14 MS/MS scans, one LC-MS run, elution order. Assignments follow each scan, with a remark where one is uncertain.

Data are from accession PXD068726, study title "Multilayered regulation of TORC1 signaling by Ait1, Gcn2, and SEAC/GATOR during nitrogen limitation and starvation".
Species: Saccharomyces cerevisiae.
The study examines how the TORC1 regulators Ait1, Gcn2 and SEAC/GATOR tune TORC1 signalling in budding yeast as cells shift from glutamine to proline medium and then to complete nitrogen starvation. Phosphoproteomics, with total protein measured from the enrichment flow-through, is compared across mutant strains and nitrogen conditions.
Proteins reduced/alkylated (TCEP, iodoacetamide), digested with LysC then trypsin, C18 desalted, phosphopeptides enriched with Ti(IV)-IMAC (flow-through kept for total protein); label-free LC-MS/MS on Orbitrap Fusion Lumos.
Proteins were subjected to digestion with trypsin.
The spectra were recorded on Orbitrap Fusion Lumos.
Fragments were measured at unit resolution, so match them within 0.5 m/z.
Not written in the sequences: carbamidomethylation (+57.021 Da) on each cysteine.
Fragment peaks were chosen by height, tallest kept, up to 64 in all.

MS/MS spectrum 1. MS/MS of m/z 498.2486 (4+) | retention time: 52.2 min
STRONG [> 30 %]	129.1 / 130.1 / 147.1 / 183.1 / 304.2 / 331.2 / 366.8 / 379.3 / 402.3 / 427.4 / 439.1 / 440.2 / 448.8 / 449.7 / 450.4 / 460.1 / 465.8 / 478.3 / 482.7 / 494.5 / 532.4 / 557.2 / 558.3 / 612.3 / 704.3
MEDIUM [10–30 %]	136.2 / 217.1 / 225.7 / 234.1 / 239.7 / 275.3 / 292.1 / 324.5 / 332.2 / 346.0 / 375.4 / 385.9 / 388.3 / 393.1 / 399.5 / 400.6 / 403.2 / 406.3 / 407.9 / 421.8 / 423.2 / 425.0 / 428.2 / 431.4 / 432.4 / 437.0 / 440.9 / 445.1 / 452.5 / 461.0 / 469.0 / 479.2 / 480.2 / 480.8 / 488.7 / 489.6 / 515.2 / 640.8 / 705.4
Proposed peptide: RPSHPLS(ph)PDHSSPIAPSK 70%; or RPSHPLSPDHSS(ph)PIAPSK 25%; or RPSHPLSPDHS(ph)SPIAPSK 5%
These differ only in where the modification sits.
Protein: Forkhead transcription factor HCM1 (HCM1, P25364)
Peak identities, taking the likeliest candidate:
147.1	y1
234.1	y2
331.2	y3
402.3	y4
515.2	y5
612.3	y6
478.3	b4
239.7	b4²⁺
217.1	y2-NH3
129.1	a1 or y1-H2O
379.3	b7-H3PO4²⁺ or y11³⁺
479.2	b4+i

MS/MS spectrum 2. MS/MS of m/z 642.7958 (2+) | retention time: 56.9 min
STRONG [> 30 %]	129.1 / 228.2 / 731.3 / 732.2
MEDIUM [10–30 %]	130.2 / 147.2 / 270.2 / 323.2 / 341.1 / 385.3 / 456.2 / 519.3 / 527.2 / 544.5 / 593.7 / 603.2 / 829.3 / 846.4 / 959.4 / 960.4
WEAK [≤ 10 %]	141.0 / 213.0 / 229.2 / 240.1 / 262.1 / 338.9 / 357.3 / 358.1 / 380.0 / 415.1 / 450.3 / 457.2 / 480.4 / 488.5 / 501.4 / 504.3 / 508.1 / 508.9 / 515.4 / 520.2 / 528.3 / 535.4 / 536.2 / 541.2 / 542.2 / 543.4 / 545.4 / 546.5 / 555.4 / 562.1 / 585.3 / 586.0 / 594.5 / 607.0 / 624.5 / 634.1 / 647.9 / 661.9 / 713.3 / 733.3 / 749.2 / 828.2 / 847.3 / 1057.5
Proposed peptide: VKIDPDS(ph)STDK 70%; or VKIDPDSS(ph)TDK 20%; or VKIDPDSST(ph)DK 10%
These differ only in where the modification sits.
Protein: DNA polymerase alpha catalytic subunit A (POL1, P13382)
Peak identities, taking the likeliest candidate:
147.2	y1
262.1	y2
450.3	y4
732.2	y6
829.3	y7
415.1	y7²⁺
1057.5	y9
228.2	b2
341.1	b3
456.2	b4
129.1	y1-H2O
519.3	y5-H3PO4
731.3	y7-H3PO4
846.4	y8-H3PO4
959.4	y9-H3PO4
480.4	y9-H3PO4²⁺
544.5	y10-H3PO4²⁺
323.2	b3-H2O
535.4	b5-H2O
536.2	b5-NH3
457.2	b4+i
733.3	y6+i
847.3	y8-H3PO4+i
960.4	y9-H3PO4+i

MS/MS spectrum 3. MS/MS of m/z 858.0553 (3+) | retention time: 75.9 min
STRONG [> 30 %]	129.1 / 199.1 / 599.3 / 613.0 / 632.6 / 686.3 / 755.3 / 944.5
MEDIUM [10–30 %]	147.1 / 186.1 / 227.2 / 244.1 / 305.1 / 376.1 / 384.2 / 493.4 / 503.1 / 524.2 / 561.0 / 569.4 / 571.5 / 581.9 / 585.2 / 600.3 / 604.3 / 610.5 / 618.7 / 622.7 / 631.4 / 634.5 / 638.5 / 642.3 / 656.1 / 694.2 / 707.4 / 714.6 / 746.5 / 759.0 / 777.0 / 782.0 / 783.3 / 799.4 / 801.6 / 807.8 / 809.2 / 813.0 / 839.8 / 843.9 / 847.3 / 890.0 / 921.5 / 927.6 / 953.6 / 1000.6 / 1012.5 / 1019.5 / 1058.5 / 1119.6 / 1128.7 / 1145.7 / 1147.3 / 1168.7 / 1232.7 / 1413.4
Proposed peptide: RNQSLSS(ph)PSESSSSNPTDFSHIK 80%; or RNQSLSSPS(ph)ESSSSNPTDFSHIK 5%
These differ only in where the modification sits.
Protein: Cytokinesis protein 2 (HOF1, Q05080)
Peak identities, taking the likeliest candidate:
147.1	y1
199.1	y3²⁺
631.4	y5
847.3	y7
944.5	y8
1058.5	y9
1145.7	y10
1232.7	y11
599.3	b5
686.3	b6
714.6	b13²⁺
755.3	b7-H3PO4
1019.5	b9-H2O
129.1	a1 or y1-H2O
600.3	b5+i

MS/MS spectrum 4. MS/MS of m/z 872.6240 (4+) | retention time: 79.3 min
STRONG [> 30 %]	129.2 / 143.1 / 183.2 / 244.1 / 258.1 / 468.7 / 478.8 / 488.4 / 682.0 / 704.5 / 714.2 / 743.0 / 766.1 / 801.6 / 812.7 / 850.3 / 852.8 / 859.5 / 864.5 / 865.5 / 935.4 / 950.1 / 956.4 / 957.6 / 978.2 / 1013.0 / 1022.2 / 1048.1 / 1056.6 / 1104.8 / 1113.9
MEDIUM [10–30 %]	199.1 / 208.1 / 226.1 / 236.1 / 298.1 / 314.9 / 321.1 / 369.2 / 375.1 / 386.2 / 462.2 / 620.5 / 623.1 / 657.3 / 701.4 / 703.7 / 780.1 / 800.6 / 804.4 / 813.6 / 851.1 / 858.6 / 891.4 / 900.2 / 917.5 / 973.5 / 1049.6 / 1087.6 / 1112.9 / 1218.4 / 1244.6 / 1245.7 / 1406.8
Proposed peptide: AADQADESS(ph)PLLS(ph)PSNSNHPSEHPQQDLNNK 70%; or AADQADES(ph)SPLLS(ph)PSNSNHPSEHPQQDLNNK 20%
These differ only in where the modification sits.
Protein: Protein MAM3 (MAM3, Q12296)
Peak identities, taking the likeliest candidate:
375.1	y3
488.4	y4
859.5	y7
956.4	y8
478.8	y8²⁺
1406.8	y12
703.7	y12²⁺
620.5	y16³⁺
973.5	y17²⁺
1022.2	y18²⁺
682.0	y18³⁺
143.1	b2
258.1	b3
386.2	b4
701.4	b7
129.2	y1-H2O
1056.6	y19-H3PO4²⁺
1112.9	y20-H3PO4²⁺
369.2	b4-NH3
1218.4	y21²⁺ or y22-H3PO4²⁺

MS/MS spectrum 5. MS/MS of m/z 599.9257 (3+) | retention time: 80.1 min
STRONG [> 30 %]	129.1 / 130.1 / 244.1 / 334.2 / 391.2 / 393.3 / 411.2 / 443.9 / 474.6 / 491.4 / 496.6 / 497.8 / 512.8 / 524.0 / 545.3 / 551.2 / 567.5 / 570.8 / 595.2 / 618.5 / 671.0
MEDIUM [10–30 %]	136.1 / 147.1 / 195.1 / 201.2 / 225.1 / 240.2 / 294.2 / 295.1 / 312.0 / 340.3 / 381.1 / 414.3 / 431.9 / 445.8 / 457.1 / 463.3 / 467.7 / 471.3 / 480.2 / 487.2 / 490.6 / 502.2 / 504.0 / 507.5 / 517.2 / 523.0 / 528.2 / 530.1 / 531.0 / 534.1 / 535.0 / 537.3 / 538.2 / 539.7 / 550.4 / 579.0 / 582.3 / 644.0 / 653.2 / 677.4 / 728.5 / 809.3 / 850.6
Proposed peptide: SHSVPDLNTAT(ph)PS(ph)SPK 65%; or SHSVPDLNT(ph)ATPS(ph)SPK 25%
These differ only in where the modification sits.
Protein: Low affinity vacuolar monovalent cation/H(+) antiporter (VNX1, P42839)
Peak identities, taking the likeliest candidate:
147.1	y1
244.1	y2
595.2	y5
474.6	y8²⁺
225.1	b2
411.2	b4
129.1	y1-H2O
312.0	b3 or b6²⁺
480.2	y4-H2O or a5
567.5	prec-H3PO4³⁺

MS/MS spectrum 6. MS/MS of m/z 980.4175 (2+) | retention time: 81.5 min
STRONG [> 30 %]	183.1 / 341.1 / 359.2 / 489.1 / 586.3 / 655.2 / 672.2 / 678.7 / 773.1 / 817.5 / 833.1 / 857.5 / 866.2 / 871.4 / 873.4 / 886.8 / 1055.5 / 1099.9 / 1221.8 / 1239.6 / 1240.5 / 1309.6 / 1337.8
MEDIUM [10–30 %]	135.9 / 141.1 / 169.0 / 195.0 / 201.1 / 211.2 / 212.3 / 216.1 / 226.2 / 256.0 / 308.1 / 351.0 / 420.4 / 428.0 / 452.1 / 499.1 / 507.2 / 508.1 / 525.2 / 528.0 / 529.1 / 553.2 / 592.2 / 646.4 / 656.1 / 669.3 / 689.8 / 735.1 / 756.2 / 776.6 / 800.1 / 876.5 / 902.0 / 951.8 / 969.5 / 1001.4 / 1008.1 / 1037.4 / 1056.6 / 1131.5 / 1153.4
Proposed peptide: LPASSS(ph)PSPSPTSSAS(ph)PSR 40%; or LPAS(ph)SSPSPSPTSSAS(ph)PSR 35%; or LPASS(ph)SPSPSPTSSAS(ph)PSR 10%
These differ only in where the modification sits.
Protein: GLC7-interacting protein 4 (GIP4, P39732)
Peak identities, taking the likeliest candidate:
359.2	y3
969.5	y9
1153.4	y11
1240.5	y12
1337.8	y13
669.3	y13²⁺
211.2	b2
499.1	y5-H3PO4
586.3	y6-H3PO4
871.4	y9-H3PO4
1055.5	y11-H3PO4
1239.6	y13-H3PO4
525.2	b6-H3PO4
183.1	a2

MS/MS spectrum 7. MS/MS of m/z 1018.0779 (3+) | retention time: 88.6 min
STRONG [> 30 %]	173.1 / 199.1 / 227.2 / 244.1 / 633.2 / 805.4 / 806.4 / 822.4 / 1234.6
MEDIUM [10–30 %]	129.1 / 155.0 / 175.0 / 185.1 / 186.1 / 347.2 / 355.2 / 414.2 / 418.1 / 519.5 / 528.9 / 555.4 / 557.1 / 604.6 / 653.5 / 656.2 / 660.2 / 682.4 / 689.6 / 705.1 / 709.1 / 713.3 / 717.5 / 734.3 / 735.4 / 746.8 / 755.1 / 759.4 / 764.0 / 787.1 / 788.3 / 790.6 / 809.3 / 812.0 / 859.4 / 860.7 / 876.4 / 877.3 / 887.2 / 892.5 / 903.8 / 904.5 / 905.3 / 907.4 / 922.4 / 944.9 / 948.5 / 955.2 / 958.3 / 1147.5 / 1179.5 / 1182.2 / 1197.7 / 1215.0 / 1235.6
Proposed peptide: TVPEQENDES(ph)DTS(ph)PESNEVATNTAATR 35%; or T(ph)VPEQENDESDTS(ph)PESNEVATNTAATR 25%; or TVPEQENDESDT(ph)S(ph)PESNEVATNTAATR 20%; or TVPEQENDES(ph)DT(ph)SPESNEVATNTAATR 5%
These differ only in where the modification sits.
Protein: U3 small nucleolar RNA-associated protein 22 (UTP22, P53254)
Peak identities, taking the likeliest candidate:
175.0	y1
347.2	y3
418.1	y4
633.2	y6
734.3	y7
805.4	y8
904.5	y9
1147.5	y11
1234.6	y12
682.4	y13²⁺
922.4	y17²⁺
555.4	b5
173.1	a2
806.4	y8+i
1235.6	y12+i

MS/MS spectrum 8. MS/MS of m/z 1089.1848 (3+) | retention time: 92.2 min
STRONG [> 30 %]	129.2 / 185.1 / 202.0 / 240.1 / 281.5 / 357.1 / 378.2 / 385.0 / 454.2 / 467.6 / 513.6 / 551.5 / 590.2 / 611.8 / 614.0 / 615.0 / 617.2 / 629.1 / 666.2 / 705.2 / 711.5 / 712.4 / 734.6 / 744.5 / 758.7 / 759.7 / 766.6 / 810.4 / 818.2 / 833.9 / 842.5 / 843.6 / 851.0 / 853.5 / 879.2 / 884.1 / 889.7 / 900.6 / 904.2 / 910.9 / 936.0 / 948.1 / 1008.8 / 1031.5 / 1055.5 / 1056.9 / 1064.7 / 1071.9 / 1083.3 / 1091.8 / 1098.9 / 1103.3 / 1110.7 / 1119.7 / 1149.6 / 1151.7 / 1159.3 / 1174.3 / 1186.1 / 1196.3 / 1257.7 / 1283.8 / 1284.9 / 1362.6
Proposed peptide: (ac)-TSNSDGSSTS(ph)PVEKPITGDVETNEPTKPIR 30%; or (ac)-TSNS(ph)DGSSTSPVEKPITGDVETNEPTKPIR 20%; or (ac)-TS(ph)NSDGSSTSPVEKPITGDVETNEPTKPIR 15%; or (ac)-T(ph)SNSDGSSTSPVEKPITGDVETNEPTKPIR 5%
These differ only in where the modification sits.
Peak identities, taking the likeliest candidate:
513.6	y4
711.5	y6
1055.5	y9
1283.8	y11
884.1	y16²⁺
948.1	y17²⁺
1110.7	y20²⁺
1056.9	prec-H3PO4³⁺
1083.3	prec-H2O³⁺
1284.9	y11+i

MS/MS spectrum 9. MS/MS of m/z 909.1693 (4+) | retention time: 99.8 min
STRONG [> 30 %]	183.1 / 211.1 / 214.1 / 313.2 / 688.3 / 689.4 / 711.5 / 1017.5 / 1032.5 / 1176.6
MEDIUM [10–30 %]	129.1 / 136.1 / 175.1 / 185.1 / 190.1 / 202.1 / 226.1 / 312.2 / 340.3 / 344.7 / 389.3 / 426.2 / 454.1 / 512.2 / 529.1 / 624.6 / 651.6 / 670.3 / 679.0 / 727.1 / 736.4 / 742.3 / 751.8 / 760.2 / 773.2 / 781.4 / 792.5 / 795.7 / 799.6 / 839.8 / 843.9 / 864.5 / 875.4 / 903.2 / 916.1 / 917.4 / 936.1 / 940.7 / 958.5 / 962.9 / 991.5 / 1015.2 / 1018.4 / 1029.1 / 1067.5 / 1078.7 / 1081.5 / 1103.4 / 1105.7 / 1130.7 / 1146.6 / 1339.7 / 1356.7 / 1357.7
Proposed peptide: ENAEYERKTPGDEETT(ph)TFVPLENSQPSDTIR 30%; or ENAEYERKTPGDEETTT(ph)FVPLENSQPSDTIR 30%; or ENAEYERKT(ph)PGDEETTTFVPLENSQPSDTIR 25%; or ENAEY(ph)ERKTPGDEETTTFVPLENSQPSDTIR 5%
These differ only in where the modification sits.
Protein: Suppressor of mar1-1 protein (SUM1, P46676)
Peak identities, taking the likeliest candidate:
175.1	y1
389.3	y3
688.3	y6
344.7	y6²⁺
1017.5	y9
1146.6	y10
1356.7	y12
679.0	y12²⁺
736.4	b6
670.3	y6-H2O
226.1	b2-H2O
875.4	b15²⁺ or b7-NH3
136.1	imm. Y
689.4	y6+i
1018.4	y9+i
1357.7	y12+i

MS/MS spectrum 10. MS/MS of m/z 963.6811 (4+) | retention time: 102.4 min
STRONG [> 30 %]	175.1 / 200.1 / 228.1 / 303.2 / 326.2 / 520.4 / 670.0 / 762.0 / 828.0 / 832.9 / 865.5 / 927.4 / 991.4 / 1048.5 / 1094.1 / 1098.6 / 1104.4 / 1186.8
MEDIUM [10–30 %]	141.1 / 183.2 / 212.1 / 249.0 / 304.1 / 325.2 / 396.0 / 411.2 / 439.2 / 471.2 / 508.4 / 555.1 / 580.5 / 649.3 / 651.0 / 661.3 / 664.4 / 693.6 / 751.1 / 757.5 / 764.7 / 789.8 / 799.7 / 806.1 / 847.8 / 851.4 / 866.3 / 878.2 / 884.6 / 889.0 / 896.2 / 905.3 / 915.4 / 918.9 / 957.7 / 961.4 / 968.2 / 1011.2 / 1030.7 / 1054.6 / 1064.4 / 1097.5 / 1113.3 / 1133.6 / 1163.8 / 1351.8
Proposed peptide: NLPNNISTTGGNTFGGLNET(ph)ENTSPNPARS(ph)SMDKR 20%; or NLPNNISTTGGNTFGGLNET(ph)ENTSPNPARSS(ph)MDKR 20%; or NLPNNISTTGGNTFGGLNETENTS(ph)PNPARS(ph)SMDKR 10%; or NLPNNISTTGGNTFGGLNETENTS(ph)PNPARSS(ph)MDKR 10%
These differ only in where the modification sits.
Peak identities, taking the likeliest candidate:
175.1	y1
303.2	y2
670.0	y11²⁺
228.1	b2
325.2	b3
439.2	b4
1163.8	b22²⁺
664.4	y12-H3PO4²⁺
991.4	y17-H3PO4²⁺
1048.5	y18-H3PO4²⁺
1133.6	y20-H3PO4²⁺
649.3	b6-NH3
878.2	b18-H2O²⁺
200.1	a2
411.2	a4
1097.5	y18²⁺ or b21-H2O²⁺

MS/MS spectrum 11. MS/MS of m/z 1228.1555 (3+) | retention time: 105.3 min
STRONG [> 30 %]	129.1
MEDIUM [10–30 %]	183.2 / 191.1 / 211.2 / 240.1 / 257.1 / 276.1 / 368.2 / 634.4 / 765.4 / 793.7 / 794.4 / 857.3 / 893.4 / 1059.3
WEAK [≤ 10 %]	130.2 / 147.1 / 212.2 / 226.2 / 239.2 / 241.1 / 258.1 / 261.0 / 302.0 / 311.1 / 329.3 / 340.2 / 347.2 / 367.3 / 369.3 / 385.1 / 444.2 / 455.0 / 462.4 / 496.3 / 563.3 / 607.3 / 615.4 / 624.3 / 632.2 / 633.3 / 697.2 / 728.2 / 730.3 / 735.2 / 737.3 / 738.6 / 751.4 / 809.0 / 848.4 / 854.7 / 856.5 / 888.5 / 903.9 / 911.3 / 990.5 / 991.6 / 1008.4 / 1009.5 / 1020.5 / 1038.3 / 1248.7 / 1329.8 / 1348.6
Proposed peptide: AFKPLESDADKYNDVIEDES(ph)DDDNM(ox)S(ph)TDEAK 65%; or AFKPLESDADKYNDVIEDES(ph)DDDNM(ox)ST(ph)DEAK 10%; or AFKPLESDADKY(ph)NDVIEDESDDDNM(ox)S(ph)TDEAK 10%
These differ only in where the modification sits.
Protein: COPII coat assembly protein SEC16 (SEC16, P48415)
Peak identities, taking the likeliest candidate:
147.1	y1
563.3	y5
730.3	y6
496.3	y8²⁺
888.5	b8
129.1	y1-H2O
632.2	y6-H3PO4
893.4	y8-H3PO4
1008.4	y9-H3PO4
1348.6	b12-NH3
191.1	a2
329.3	b3-H2O or y3-H2O
347.2	y3 or b3

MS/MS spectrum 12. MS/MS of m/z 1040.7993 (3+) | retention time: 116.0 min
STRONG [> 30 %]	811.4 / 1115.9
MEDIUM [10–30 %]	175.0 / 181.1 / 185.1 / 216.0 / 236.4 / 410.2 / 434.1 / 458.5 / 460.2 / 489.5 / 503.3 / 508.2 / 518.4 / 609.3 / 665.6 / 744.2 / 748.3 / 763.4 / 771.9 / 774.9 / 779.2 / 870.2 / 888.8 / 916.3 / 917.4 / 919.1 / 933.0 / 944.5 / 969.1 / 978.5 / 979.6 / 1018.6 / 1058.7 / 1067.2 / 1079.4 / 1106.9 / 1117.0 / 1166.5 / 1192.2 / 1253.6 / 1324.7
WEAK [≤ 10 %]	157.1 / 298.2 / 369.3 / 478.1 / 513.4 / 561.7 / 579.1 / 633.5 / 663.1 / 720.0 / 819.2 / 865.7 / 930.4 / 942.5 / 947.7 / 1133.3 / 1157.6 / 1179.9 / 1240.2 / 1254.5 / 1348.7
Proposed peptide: SS(ph)SPS(ph)PSTPPVTTLPSLASSYHSNTQSSR 20%; or SS(ph)S(ph)PSPSTPPVTTLPSLASSYHSNTQSSR 15%; or SSS(ph)PS(ph)PSTPPVTTLPSLASSYHSNTQSSR 15%; or S(ph)SSPS(ph)PSTPPVTTLPSLASSYHSNTQSSR 15%
These differ only in where the modification sits.
Peak identities, taking the likeliest candidate:
175.0	y1
779.2	y7
916.3	y8
1079.4	y9
1166.5	y10
1253.6	y11
1324.7	y12
811.4	y15²⁺
1018.6	y19²⁺
1067.2	y20²⁺
1115.9	y21²⁺
744.2	y21³⁺
460.2	y4-NH3
508.2	b5-H3PO4
157.1	b2-H3PO4 or y1-H2O
969.1	y18²⁺ or b19-H2O²⁺
917.4	y8+i
1254.5	y11+i

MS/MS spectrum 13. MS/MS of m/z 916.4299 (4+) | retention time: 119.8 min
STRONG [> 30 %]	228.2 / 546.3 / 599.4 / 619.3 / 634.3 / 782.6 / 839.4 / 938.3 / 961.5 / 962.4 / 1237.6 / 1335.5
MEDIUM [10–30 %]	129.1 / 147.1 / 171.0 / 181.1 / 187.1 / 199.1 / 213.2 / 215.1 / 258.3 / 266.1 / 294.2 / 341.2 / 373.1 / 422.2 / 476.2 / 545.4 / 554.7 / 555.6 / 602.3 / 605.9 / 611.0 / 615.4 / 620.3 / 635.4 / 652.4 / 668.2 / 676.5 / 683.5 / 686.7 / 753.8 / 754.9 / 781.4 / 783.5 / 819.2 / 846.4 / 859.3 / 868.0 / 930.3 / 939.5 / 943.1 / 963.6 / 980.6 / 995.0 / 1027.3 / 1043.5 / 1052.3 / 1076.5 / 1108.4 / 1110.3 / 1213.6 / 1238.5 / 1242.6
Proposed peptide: HQASNNES(ph)EEEIINLPTIGPPVHDPTEPDFQK 90%; or HQAS(ph)NNESEEEIINLPTIGPPVHDPTEPDFQK 5%
These differ only in where the modification sits.
PTMs: phosphorylation on S8
Mass error: +9.0 ppm
Matched intensity: 49%
Protein: Membrane-anchored lipid-binding protein YSP2 (YSP2, Q06681)
Residues whose order the peaks leave open: H1-Q2, A3-N6, E7-E11, I12-L15, P16-T17, P20-V22, P25-E27, P28-D29, F30-Q31
Peak identities, taking the likeliest candidate:
147.1	y1
422.2	y3
634.3	y5
961.5	y8
1076.5	y9
1213.6	y10
753.8	y13²⁺
782.6	y14²⁺
839.4	y15²⁺
938.3	y17²⁺
266.1	b2
652.4	b6
1335.5	b11
668.2	b11²⁺
129.1	y1-H2O
258.3	y2-NH3
930.3	b8-H2O
554.7	b10-H3PO4²⁺
1237.6	b11-H3PO4
619.3	b11-H3PO4²⁺
781.4	b7 or b13²⁺
846.4	y7-H2O or b15-H3PO4²⁺
1108.4	b10-H3PO4 or y20²⁺
635.4	y5+i
1238.5	b11-H3PO4+i

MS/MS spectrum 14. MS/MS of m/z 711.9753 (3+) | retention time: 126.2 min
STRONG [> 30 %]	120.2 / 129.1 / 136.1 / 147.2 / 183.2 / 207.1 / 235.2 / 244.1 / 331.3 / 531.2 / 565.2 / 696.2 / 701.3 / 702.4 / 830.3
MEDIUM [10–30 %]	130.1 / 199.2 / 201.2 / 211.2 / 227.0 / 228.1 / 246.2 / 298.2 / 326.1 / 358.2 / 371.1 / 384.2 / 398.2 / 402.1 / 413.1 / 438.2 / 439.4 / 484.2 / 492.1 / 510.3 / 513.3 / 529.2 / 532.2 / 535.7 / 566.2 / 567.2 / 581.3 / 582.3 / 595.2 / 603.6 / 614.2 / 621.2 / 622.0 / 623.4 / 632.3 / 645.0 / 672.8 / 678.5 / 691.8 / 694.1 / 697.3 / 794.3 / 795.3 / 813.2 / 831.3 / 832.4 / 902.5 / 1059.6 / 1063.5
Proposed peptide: AYEPDLS(ph)DADFEGIEASPK 98%
PTMs: phosphorylation on S7
Mass error: +10.0 ppm
Matched intensity: 44%
Protein: Nucleoporin NUP145 (NUP145, P49687)
Residues whose order the peaks leave open: A1-Y2, E3-D8, A9-F11, G13-I14
Peak identities:
147.2	y1
244.1	y2
331.3	y3
402.1	y4
531.2	y5
701.3	y7
830.3	y8
582.3	y11²⁺
235.2	b2
902.5	b16²⁺
129.1	y1-H2O
227.0	y2-NH3
384.2	y4-H2O
207.1	a2
136.1	imm. Y
532.2	y5+i
702.4	y7+i
831.3	y8+i